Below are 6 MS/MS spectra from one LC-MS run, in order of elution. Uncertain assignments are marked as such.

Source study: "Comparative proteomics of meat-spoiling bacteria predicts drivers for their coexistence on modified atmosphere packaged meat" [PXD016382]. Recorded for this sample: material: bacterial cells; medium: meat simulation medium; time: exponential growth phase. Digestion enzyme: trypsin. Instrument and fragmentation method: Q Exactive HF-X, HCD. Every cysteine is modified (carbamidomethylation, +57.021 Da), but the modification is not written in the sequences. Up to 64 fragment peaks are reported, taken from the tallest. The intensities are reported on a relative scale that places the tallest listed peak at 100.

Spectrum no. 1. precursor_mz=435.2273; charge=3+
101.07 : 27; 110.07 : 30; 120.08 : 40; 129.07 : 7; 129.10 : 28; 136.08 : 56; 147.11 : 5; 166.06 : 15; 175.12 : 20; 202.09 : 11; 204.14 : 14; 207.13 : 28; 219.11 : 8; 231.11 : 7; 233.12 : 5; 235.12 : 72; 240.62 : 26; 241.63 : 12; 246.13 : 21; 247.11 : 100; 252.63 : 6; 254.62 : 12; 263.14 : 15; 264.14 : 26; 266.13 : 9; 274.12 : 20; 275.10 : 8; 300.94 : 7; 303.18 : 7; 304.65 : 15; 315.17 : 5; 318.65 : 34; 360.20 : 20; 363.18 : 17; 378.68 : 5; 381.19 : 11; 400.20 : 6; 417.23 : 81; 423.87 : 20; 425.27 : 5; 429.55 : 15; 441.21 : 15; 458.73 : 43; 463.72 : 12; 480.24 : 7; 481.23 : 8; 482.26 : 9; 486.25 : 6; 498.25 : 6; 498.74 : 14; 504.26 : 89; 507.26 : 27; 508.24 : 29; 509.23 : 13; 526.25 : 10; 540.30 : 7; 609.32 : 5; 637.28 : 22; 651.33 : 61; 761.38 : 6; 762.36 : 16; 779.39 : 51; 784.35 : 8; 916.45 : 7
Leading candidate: YKENEVDHLR at M+1
P(correct): 0.25
Peak annotations:
136.08	imm Y
110.07	imm H
508.24	b8++
175.12	y1
540.30	y4
425.27	y3

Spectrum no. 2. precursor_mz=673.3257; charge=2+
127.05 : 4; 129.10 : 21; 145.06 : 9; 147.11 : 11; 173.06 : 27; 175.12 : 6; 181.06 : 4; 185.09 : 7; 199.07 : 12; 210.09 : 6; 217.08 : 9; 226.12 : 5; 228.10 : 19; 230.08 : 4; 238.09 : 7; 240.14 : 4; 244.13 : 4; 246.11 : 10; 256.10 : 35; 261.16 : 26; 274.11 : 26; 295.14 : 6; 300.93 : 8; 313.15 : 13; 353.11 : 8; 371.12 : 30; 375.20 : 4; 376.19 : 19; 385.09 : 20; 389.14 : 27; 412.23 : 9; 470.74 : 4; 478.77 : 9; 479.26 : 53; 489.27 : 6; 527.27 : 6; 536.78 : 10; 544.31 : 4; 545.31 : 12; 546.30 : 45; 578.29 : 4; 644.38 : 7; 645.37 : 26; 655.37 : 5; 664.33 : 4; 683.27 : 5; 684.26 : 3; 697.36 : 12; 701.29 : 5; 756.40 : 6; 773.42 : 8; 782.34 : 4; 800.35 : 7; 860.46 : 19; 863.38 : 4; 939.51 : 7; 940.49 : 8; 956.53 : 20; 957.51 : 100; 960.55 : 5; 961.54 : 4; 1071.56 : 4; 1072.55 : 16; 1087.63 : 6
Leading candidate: DGTDPSQVGLN[Deamidated]NK
P(correct): 0.95
Molecular formula: C54H88N16O24
Mass error: +15.7 ppm
Cleavages seen: 11 of 12
Residues the ladder does not order: D1-G2
Peak annotations:
957.51	y9
479.26	y9++
546.30	y5
256.10	b3-H2O
371.12	b4-H2O
173.06	b2
389.14	b4
274.11	b3
645.37	y6
261.16	y2
129.10	y1-H2O
376.19	y3
860.46	y8
1072.55	y10
313.15	int. PSQ
199.07	int. TD-H2O
147.11	y1
536.78	y10++
246.11	a3
145.06	a2
217.08	int. TD
412.23	int. PSQV
773.42	y7
940.49	y9-NH3
939.51	y9-H2O
800.35	b8
185.09	int. PS
756.40	y7-NH3
489.27	y4
295.14	int. PSQ-H2O
701.29	b7
683.27	b7-H2O
470.74	y9-NH3++
782.34	b8-H2O
664.33	p-H2O++
244.13	y2-NH3
578.29	y11-H2O++
230.08	int. N[Deamidated]N

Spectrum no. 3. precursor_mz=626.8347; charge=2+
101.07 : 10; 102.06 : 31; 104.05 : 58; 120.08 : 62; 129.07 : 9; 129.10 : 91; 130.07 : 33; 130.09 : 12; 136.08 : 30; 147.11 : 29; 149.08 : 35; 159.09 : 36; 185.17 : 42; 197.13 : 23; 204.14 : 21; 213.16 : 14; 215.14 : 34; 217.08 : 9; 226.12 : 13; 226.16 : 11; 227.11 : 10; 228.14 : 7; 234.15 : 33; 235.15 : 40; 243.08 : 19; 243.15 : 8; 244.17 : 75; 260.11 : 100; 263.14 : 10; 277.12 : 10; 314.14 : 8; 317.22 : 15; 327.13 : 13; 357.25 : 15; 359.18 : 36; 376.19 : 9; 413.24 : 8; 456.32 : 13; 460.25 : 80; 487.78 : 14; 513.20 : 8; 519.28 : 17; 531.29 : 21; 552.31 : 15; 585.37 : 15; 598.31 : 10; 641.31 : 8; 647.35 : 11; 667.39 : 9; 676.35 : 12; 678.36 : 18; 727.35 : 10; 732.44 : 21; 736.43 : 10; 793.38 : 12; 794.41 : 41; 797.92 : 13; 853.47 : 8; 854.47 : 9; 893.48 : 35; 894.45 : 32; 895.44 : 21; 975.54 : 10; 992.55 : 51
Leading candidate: MQVVFQSDIGK at M+1
P(correct): 0.99
Molecular formula: C55H90N14O17S
Cleavages seen: 8 of 10
Residues the ladder does not order: M1-Q2, S7-D8
Peak annotations:
260.11	b2
129.10	y1-H2O
120.08	imm F
104.05	imm M
992.55	y9
794.41	y7
359.18	b3
893.48	y8
147.11	y1
204.14	y2
243.08	b2-NH3
519.28	y5
317.22	y3
487.78	y9-H2O++
130.09	y1-NH3
647.35	y6
101.07	imm Q

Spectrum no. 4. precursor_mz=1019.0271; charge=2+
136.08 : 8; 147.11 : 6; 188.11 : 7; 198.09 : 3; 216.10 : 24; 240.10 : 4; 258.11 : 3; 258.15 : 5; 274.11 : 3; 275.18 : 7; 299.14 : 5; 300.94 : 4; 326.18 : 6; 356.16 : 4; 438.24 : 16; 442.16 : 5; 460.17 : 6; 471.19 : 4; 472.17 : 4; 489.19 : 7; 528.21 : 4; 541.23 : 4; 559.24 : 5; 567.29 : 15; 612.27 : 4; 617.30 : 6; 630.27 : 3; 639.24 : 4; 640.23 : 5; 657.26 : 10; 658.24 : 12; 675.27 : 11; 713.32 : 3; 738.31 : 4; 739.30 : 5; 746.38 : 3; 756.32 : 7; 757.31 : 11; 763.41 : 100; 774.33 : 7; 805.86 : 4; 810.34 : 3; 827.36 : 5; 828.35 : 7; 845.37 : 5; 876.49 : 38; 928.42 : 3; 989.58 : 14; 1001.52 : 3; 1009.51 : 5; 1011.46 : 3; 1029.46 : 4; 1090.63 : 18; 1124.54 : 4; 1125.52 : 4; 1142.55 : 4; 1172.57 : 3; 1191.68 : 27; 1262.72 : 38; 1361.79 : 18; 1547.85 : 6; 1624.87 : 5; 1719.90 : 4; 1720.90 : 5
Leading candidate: NTTGDGEVATTILPVEYQK at M+1
P(correct): 0.99
Molecular formula: C88H142N22O33
Cleavages seen: 14 of 18
Residues the ladder does not order: N1-T2, G4-D5, G6-E7, P14-V15
Peak annotations:
763.41	y6
876.49	y7
1262.72	y11
1191.68	y10
216.10	b2
1090.63	y9
1361.79	y12
438.24	y3
567.29	y4
989.58	y8
658.24	b7-NH3
757.31	b8-NH3
675.27	b7
657.26	b7-H2O
136.08	imm Y
774.33	b8
828.35	b9-NH3
188.11	a2
756.32	b8-H2O
275.18	y2
617.30	int. PVEYQ
1547.85	y14
147.11	y1
326.18	int. PVE
1720.90	y16 isotope
845.37	b9
258.15	y2-NH3
299.14	b3-H2O
827.36	b9-H2O
1142.55	b12-H2O
471.19	b5-H2O
356.16	b4-H2O
1029.46	b11-H2O
472.17	b5-NH3
528.21	b6-H2O
1719.90	y16
928.42	b10-H2O
746.38	y6-NH3
198.09	b2-H2O
274.11	int. TGD

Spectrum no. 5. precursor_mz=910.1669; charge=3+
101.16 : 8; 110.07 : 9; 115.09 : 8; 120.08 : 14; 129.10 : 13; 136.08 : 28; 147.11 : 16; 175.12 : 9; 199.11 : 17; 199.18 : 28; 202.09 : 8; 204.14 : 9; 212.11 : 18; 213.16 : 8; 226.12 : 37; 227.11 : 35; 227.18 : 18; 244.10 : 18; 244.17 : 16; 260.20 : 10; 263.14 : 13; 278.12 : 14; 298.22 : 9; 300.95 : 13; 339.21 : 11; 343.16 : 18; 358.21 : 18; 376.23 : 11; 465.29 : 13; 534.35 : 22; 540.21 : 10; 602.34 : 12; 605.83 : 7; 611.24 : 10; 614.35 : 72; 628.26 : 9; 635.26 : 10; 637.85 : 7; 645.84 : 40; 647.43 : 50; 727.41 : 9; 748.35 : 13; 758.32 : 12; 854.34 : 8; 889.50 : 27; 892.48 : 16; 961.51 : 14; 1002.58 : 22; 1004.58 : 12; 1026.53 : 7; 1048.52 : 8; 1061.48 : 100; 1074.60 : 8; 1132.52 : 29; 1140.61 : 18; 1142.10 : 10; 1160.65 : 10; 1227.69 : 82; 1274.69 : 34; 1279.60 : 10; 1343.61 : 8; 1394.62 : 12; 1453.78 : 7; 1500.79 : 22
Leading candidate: IIAVHIPGTEENPEPQLSTVMINPK at M+1
P(correct): 0.99
Molecular formula: C121H199N31O38S
Cleavages seen: 13 of 24
Residues the ladder does not order: V4-H5, P7-E11, P13-E14, P15-Q16, S18-V20, M21-I22
Peak annotations:
1227.69	y11
614.35	y11++
647.43	b6
226.12	int. PQ
227.11	int. PE
1274.69	b12
199.18	a2
889.50	y8
1002.58	y9
1500.79	b14
534.35	b5
244.10	int. EN
358.21	y3
212.11	int. NP
227.18	b2
199.11	int. PE-CO
147.11	y1
244.17	y2
129.10	y1-H2O
602.34	y5
339.21	int. PQL
1160.65	b11
298.22	b3
110.07	imm H
605.83	y11-NH3++
637.85	b12++
1453.78	y13

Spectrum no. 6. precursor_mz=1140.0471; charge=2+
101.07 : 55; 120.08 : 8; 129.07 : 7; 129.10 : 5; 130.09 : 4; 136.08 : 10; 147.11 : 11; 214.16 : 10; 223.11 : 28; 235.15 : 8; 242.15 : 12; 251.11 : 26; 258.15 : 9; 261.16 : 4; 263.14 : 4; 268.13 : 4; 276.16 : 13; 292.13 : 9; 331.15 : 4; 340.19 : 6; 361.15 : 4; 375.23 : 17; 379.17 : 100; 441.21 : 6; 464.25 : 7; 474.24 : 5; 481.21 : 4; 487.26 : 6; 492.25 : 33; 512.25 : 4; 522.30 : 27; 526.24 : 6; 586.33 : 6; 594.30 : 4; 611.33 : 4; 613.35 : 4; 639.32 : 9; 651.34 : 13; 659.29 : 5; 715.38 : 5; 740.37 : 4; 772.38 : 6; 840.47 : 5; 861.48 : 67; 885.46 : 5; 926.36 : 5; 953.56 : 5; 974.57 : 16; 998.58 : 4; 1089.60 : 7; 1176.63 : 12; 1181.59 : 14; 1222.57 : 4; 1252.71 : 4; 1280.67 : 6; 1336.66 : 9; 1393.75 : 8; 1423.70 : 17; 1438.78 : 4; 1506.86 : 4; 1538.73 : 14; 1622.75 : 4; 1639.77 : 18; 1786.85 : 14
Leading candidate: SYQIFTDSCSDLPLEFVEK at M+1
P(correct): 0.99
Molecular formula: C102H152N22O35S
Cleavages seen: 16 of 18
Residues the ladder does not order: S1-Y2, P13-L14
Peak annotations:
379.17	b3
861.48	y7
101.07	imm Q
492.25	b4
223.11	a2
522.30	y4
251.11	b2
1639.77	y14
375.23	y3
1423.70	y12
974.57	y8
1538.73	y13
1786.85	y15
276.16	y2
651.34	y5
1176.63	y10
242.15	int. QI
147.11	y1
214.16	int. QI-CO
136.08	imm Y
1336.66	y11
639.32	b5
258.15	y2-H2O
292.13	int. YQ
120.08	imm F
1089.60	y9
464.25	a4
487.26	int. PLEF
340.19	int. PLE
586.33	int. PLEFV
715.38	int. PLEFVE
474.24	b4-H2O
129.10	y1-H2O
130.09	y1-NH3
361.15	b3-H2O
740.37	b6
261.16	int. IF
611.33	a5
1622.75	y14-NH3